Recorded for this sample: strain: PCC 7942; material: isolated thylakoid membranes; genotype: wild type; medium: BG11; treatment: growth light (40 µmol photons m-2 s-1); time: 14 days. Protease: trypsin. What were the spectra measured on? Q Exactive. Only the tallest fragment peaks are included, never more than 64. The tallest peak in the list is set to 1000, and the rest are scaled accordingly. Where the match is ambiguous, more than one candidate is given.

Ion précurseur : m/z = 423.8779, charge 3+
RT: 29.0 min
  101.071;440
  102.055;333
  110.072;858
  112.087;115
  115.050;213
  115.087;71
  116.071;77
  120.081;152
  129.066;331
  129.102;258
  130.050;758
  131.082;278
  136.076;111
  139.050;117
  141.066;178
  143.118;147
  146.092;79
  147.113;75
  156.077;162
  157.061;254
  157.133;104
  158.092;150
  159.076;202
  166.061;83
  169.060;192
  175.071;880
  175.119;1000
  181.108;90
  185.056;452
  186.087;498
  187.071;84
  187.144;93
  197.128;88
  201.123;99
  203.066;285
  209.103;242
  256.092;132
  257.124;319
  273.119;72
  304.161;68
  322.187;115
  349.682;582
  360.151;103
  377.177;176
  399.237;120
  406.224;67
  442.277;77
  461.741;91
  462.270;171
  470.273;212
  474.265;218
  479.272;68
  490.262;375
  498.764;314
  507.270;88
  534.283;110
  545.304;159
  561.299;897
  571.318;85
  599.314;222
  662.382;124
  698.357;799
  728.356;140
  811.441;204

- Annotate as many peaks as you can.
  175.12  y1 +R
377.18  y3 +SD
490.26  y4 +L
561.30  y5 +A
698.36  y6 +H
349.68  y6 2+
811.44  y7 +I
406.22  y7 2+
498.76  y9 2+ +GQ
534.28  y10 2+ +A
203.07  b2 +DS
158.09  y1-NH3
273.12  y2-NH3
360.15  y3-NH3
461.74  y8-NH3 2+
185.06  b2-H2O
256.09  b3-H2O
175.07  a2
129.07  internal AG
131.08  internal SA-CO
141.07  internal SA-H2O
159.08  internal SA
181.11  internal HA-CO
186.09  internal GQ
201.12  internal LS
209.10  internal HA
257.12  internal AGQ
322.19  internal IHA
101.07  Q immonium
110.07  H immonium
112.09  R-NH3 immonium

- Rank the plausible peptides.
  DSAGQIHALSDR
Chance of being right: 99%

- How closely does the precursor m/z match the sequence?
  Referenced to the computed m/z of 423.8776, the error is +0.7 ppm.

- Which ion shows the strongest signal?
  mz=175.119; ion=y1; description=the last residue (R), charge 1+